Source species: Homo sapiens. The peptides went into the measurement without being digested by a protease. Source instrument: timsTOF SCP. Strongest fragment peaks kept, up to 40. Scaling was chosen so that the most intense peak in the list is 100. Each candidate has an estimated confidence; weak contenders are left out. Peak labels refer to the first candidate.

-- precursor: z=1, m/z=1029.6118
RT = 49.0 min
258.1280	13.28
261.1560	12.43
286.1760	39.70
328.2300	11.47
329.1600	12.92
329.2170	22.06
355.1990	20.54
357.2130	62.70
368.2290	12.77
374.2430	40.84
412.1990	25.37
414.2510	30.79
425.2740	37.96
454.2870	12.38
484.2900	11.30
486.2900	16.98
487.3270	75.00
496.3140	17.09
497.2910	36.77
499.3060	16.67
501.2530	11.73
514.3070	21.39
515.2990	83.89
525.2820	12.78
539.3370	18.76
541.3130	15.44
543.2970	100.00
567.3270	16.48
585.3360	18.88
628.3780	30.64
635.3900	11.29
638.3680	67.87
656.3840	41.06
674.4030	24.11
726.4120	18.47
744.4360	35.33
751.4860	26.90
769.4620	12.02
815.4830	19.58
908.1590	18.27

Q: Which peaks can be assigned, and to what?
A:
- 261.1560: y2
- 374.2430: y3
- 487.3270: y4
- 744.4360: y6
- 815.4830: y7
- 286.1760: b3
- 357.2130: b4
- 543.2970: b5
- 656.3840: b6
- 769.4620: b7
- 525.2820: b5-H2O
- 638.3680: b6-H2O
- 329.2170: a4
- 515.2990: a5
- 628.3780: a6
- 258.1280: internal AW
- 329.1600: internal AAW
- 484.2900: internal AWLI

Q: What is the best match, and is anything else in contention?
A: TLAAWLINK
Estimated confidence: 99%

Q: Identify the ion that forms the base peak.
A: m/z 543.2970 represents b5, namely the first 5 residues (TLAAW), charge 1+.

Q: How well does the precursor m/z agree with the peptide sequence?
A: Referenced to the computed m/z of 1029.6091, the error is +2.6 ppm.